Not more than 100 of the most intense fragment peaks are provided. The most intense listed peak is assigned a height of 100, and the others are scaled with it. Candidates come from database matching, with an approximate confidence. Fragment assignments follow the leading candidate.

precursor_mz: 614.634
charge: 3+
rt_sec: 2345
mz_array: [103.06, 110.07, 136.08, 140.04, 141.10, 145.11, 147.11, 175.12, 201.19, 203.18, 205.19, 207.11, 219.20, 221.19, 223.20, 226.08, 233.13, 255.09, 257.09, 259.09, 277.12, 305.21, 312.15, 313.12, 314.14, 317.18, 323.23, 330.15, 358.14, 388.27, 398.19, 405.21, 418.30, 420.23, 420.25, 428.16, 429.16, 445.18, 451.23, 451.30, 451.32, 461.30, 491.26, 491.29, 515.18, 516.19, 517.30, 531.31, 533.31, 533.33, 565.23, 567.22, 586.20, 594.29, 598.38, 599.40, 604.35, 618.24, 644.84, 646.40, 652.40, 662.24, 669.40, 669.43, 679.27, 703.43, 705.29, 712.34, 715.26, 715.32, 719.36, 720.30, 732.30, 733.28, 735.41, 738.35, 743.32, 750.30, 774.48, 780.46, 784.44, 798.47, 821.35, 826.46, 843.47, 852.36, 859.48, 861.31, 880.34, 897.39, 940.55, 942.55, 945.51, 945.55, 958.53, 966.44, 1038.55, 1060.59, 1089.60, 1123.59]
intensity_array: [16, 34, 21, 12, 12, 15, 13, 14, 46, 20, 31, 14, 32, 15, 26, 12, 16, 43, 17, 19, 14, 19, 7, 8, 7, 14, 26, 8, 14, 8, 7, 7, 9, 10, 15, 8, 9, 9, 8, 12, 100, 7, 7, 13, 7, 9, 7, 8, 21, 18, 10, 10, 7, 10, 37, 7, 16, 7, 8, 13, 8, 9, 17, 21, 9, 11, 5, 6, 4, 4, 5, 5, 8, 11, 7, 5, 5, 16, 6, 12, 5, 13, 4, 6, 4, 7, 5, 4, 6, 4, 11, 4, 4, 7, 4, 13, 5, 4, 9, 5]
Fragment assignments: y1 at 451.32, y2 at 598.38, y3 at 669.43, y4 at 798.47, b5 at 565.23, b6 at 679.27, b7 at 750.30, b8 at 897.39, y3-NH3 at 652.40, y4-H2O at 780.46, b6-NH3 at 662.24, b7-H2O at 732.30, b7-NH3 at 733.28, b8-NH3 at 880.34, a2 at 207.11
Assignment: FSSDQNAFFEAFK[iTRAQ8plex] 0.99
Elemental formula: C79[13C]7H120N19[15N]O25
Monoisotopic mass: 1840.8939 Da
Backbone bonds with an ion: 8 of 12
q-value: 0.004
Protein match: peroxidase (Ahy_A04g020868, A0A445DIV1)
Residues: 291-303
Taxon: Arachis hypogaea
Observed mass: 1840.880 Da
Residues whose order the peaks leave open: F1-Q5

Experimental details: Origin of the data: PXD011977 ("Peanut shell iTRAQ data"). Taxon: Arachis hypogaea. Conditions of this sample: run type: fraction series; material: shell; extract: high-pH reversed-phase peptide fraction; itraq channels: mixed treatment conditions. The sample was digested using trypsin. Recorded on TripleTOF 5600.